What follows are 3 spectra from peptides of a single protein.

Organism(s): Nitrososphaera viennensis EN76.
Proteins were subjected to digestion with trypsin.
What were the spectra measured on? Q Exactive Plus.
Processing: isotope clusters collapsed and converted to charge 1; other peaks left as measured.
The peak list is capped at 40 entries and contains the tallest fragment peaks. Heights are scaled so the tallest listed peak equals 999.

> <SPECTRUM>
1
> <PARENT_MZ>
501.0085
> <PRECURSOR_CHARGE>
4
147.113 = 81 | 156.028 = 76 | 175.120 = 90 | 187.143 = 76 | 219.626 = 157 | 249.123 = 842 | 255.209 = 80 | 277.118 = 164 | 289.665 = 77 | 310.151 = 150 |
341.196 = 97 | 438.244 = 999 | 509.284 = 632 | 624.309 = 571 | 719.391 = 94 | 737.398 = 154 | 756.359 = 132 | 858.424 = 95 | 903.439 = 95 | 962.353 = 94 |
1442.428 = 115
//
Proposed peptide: FETSKYFFTLIDAPGHK (99%)
Interpreted peaks:
y1 147.11
y4++ 219.63
a2 249.12
b2 277.12
y3 341.20
y4 438.24
y5 509.28
y6 624.31
y7-H2O 719.39
y7 737.40
b6 756.36
b7 903.44

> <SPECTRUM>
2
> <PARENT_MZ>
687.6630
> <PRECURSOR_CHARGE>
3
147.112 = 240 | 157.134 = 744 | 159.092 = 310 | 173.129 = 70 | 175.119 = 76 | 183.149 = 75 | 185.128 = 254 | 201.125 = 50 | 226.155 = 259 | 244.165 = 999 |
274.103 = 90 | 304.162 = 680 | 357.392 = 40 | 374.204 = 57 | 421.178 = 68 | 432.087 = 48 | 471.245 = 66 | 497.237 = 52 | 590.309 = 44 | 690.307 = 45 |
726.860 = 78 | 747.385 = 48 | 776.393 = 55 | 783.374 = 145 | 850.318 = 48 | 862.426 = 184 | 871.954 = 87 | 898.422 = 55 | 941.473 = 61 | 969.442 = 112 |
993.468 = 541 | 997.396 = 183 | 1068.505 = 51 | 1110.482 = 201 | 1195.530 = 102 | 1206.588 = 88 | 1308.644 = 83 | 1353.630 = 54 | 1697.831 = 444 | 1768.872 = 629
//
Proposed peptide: GDTFKYAWVMDSIKDER (99%)
Interpreted peaks:
W immonium 159.09
y1 175.12
b3 274.10
y2 304.16
y6++ 374.20
b4 421.18
y8++ 497.24
b7 783.37
y7 862.43
b8 969.44
y8 993.47
b9 1068.51

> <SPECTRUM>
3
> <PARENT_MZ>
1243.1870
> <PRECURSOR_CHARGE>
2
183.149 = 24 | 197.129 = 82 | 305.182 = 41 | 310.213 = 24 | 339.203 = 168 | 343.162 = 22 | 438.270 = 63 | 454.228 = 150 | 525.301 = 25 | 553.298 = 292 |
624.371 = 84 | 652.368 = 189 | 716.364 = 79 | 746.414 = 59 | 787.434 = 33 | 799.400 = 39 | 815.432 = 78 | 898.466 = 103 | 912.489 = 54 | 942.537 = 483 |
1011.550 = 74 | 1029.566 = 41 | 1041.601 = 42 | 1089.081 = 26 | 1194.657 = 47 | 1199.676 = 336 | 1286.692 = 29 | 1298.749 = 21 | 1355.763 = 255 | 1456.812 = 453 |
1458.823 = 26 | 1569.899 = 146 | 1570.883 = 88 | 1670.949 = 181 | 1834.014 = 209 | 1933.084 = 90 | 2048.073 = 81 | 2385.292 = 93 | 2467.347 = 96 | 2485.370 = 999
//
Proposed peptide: VPIQDVYTITGVGTVPVGRVETGK (99%)
Interpreted peaks:
b2 197.13
y3 305.18
b3 310.21
int. PIQ 339.20
int. QDV 343.16
b4 438.27
int. PIQD 454.23
a5 525.30
b5 553.30
a6 624.37
b6 652.37
int. PIQDVY 716.36
y7 746.41
a7 787.43
b7 815.43
b8-H2O 898.47
y9 942.54
b9-H2O 1011.55
b9 1029.57
y10 1041.60
y12 1199.68
b12 1286.69
y13 1298.75
y14 1355.76
y15 1456.81
y16 1569.90
y17 1670.95
y18 1834.01
y19 1933.08
precursor 2485.37

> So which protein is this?
Elongation factor 1-alpha (ef1a, A0A060HQ54).

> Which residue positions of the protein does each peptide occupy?
GDTFKYAWVMDSIKDER (53-69), FETSKYFFTLIDAPGHK (82-98), VPIQDVYTITGVGTVPVGRVETGK (236-259).

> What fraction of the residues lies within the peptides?
13%, that is 58 of 437 residues.